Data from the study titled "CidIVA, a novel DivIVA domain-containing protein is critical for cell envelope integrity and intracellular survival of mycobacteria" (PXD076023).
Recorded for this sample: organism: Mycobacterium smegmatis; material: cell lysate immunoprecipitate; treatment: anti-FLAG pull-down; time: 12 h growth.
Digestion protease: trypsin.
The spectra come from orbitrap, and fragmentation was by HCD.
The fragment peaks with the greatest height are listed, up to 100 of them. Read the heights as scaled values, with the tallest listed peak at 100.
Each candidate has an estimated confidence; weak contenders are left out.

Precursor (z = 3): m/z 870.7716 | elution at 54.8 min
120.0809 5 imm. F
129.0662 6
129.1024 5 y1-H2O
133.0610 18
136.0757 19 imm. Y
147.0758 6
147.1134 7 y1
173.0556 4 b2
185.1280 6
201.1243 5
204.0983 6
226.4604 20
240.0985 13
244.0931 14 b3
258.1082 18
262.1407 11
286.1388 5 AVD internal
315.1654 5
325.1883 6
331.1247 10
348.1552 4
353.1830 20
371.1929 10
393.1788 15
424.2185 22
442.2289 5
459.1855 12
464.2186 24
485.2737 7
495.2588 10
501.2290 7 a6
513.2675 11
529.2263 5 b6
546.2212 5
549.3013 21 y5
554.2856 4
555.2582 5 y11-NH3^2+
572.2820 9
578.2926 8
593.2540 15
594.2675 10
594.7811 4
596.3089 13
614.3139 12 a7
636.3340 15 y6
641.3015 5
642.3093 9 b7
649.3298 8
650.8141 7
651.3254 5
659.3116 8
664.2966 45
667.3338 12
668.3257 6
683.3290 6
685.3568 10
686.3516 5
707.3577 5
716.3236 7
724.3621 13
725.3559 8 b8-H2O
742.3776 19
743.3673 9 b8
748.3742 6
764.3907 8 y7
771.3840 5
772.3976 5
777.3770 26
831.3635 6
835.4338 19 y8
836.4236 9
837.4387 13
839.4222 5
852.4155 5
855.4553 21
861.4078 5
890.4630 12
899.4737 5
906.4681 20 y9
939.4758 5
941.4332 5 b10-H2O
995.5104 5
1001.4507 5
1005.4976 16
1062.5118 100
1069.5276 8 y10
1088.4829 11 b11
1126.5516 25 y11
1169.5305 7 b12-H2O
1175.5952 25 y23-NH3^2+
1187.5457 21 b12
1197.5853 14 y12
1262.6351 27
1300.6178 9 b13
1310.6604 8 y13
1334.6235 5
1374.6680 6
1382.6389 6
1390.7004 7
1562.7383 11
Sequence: N[Deamidated]GAVDALTTDEVILAGYAAQSPGTFK
Chance of being right: 98%
PTMs: deamidation on N1
Precursor error: +2.6 ppm
Matched intensity: 29%
Cleavages seen: 17 of 25
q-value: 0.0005